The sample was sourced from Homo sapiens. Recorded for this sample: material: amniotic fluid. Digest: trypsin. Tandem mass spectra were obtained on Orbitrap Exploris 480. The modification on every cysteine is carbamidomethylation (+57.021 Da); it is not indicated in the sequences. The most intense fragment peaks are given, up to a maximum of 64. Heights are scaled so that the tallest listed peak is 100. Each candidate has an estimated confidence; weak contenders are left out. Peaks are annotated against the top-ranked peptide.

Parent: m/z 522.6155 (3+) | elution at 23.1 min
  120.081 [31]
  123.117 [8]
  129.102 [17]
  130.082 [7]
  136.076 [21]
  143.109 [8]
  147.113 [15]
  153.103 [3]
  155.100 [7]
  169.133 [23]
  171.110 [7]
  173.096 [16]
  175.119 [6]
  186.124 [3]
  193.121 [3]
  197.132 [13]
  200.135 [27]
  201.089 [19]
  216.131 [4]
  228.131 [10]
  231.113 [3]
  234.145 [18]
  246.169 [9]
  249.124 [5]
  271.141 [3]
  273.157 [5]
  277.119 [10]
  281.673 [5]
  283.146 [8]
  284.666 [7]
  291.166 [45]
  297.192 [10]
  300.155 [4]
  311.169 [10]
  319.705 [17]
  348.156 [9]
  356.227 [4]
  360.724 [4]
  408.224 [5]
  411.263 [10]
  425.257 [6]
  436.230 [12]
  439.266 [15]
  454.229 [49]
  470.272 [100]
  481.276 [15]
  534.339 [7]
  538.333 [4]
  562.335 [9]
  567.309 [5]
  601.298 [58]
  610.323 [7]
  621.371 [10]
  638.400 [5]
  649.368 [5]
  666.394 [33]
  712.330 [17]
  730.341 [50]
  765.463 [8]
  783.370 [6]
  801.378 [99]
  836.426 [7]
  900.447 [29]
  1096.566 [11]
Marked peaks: {"120.081": "immonium F", "129.102": "y1-H2O", "136.076": "immonium Y", "147.113": "y1", "201.089": "internal-AE", "234.145": "y2", "249.124": "internal-EF-CO", "273.157": "y3-H2O", "277.119": "internal-EF", "291.166": "y3", "300.155": "internal-VAE", "348.156": "internal-AEF", "356.227": "internal-NLK", "454.229": "y4", "470.272": "b4", "601.298": "y5", "638.400": "a6", "649.368": "b6-NH3", "666.394": "b6", "712.330": "y6-H2O", "730.341": "y6", "765.463": "b7", "783.370": "y7-H2O", "801.378": "y7", "900.447": "y8", "1096.566": "y10"}
Best candidate: NNLKPVVAEFYGSK
Assignment confidence: 98%
Close rivals: none in contention
Modifications: none
Monoisotopic mass: 1564.8249 Da
Precursor error: -0.2 ppm
Taxon: Homo sapiens
Precursor neutral mass: 1564.825 Da
Specificity: one end was not made by the enzyme